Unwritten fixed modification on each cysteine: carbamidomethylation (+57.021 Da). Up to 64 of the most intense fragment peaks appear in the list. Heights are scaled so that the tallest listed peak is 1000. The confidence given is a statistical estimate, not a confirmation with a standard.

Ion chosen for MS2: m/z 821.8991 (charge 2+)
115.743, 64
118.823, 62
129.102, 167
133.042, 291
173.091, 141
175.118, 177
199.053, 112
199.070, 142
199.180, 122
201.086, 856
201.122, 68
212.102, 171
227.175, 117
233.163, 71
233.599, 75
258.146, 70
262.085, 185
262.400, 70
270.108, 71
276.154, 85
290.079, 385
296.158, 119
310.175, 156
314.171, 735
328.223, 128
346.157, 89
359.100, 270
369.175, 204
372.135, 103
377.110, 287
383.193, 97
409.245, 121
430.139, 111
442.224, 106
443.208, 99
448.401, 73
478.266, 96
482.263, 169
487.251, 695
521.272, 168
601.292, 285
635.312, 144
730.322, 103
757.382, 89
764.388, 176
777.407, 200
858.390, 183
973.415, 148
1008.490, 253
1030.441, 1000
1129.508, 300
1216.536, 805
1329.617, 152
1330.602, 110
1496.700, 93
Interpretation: (ac)-SALLSVQYSSTSSDR (99%)
Mods: acetylation on the N-terminus | Calculated monoisotopic mass: 1641.7846 Da | Mass error: -0.6 ppm | Matched intensity: 44% | Backbone bonds with an ion: 7 of 14 | From protein: Hepatic and glial cell adhesion molecule (HEPACAM, Q14CZ8) | Protein positions: 50-64 | Species: Homo sapiens | Order not shown by the fragments: Q7-D14
Annotation:
a2: 173.091
y1: 175.118
int LL-CO: 199.180
b2: 201.086
int LS: 201.122
int LL: 227.175
b3-H2O: 296.158
b3: 314.171
b4-H2O: 409.245
y14++: 757.382
y9: 1030.441
y10: 1129.508
y11: 1216.536
y12: 1329.617
y12 iso1: 1330.602
y14-NH3: 1496.700

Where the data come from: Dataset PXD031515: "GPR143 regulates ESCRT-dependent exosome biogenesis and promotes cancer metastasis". Species of origin: Homo sapiens. Run on Q Exactive.